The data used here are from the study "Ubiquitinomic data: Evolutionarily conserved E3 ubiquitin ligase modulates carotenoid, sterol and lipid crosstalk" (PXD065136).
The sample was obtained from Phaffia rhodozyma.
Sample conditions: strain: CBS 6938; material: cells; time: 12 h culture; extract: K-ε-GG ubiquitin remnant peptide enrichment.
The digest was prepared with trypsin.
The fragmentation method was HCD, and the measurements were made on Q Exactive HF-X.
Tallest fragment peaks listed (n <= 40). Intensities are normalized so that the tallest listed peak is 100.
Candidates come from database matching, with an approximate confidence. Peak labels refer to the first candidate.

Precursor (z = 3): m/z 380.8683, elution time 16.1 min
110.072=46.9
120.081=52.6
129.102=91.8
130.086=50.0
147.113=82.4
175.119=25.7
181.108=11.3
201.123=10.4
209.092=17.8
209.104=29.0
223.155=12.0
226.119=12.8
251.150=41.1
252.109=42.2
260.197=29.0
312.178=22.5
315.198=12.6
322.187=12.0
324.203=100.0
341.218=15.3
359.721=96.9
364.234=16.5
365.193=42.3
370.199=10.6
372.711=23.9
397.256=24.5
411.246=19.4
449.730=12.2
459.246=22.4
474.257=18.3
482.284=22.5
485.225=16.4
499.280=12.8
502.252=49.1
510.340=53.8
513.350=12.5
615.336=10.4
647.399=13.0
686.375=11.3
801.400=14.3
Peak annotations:
  175.12 y1 +R
  312.18 y2 +H
  411.25 y3 +V
  482.28 y4 +A
  686.38 y6 +GF
  801.40 y7 +D
  449.73 y8²⁺ +P
  226.12 b2-NH3
  322.19 b3-H2O
  110.07 imm. H
  120.08 imm. F
First choice: NKPDGFAVHR (prob. 0.99)
Mods: none | Chemical formula: C50H77N17O14 | Share of listed intensity explained: 21% | Backbone bonds with an ion: 7 of 9 | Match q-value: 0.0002 | Protein: Oxidative stress survival, Svf1-like (A0A0F7SLX1) | Protein positions: 174-183 | Order not fixed by the main ion series: N1-K2, G5-F6